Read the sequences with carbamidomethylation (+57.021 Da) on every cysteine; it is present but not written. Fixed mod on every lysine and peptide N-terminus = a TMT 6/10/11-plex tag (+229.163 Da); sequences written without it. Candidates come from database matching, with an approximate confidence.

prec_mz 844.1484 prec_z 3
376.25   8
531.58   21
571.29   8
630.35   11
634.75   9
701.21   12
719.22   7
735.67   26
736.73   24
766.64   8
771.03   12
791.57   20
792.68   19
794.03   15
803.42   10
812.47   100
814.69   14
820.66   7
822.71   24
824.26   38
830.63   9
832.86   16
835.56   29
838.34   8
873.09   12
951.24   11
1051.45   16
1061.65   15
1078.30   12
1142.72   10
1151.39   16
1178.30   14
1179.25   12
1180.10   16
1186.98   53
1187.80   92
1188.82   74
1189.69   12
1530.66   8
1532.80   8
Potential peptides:
#1 AEAERPEEQAEASGLKK (0.99)
Calculated mass: 2529.4007 Da | Precursor mass error: +8.9 ppm | Backbone bonds with an ion: 9 of 16 | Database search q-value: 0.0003 | Taxon: Homo sapiens | Neutral mass: 2529.423 Da | Residues the ladder does not order: A1-E2, A3-E4, Q9-E11, G14-K16
Assignments:
376.25 → y1
531.58 → y6^2+
571.29 → b8^2+
630.35 → b4
701.21 → y15^3+
719.22 → b16^3+
735.67 → b11^2+
771.03 → b12^2+
814.69 → b13^2+
824.26 → y11^2+
838.34 → precursor-18^3+
873.09 → y12^2+
951.24 → y13^2+
1051.45 → y15^2+
1061.65 → y6
1078.30 → b16^2+

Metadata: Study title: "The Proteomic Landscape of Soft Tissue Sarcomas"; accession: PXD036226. Species of origin: Homo sapiens. Proteomic profiling of formalin-fixed paraffin-embedded tumour specimens from 321 soft tissue sarcoma patients across 11 histological subtypes, to find molecular subgroups and prognostic signatures. Samples were multiplexed with TMT 11-plex alongside a pooled reference channel and fractionated, so each run holds a mix of patients. Experimental condition: material: formalin-fixed paraffin-embedded tumour tissue; clinical group: soft tissue sarcoma; mixed: 10 sarcoma patient samples plus pooled reference; fraction: high-pH fraction 04. The enzyme used for digestion was trypsin. Mass spectrometer Orbitrap Fusion Lumos, fragmentation CID. Fragments were measured at unit resolution, so match them within 0.5 m/z.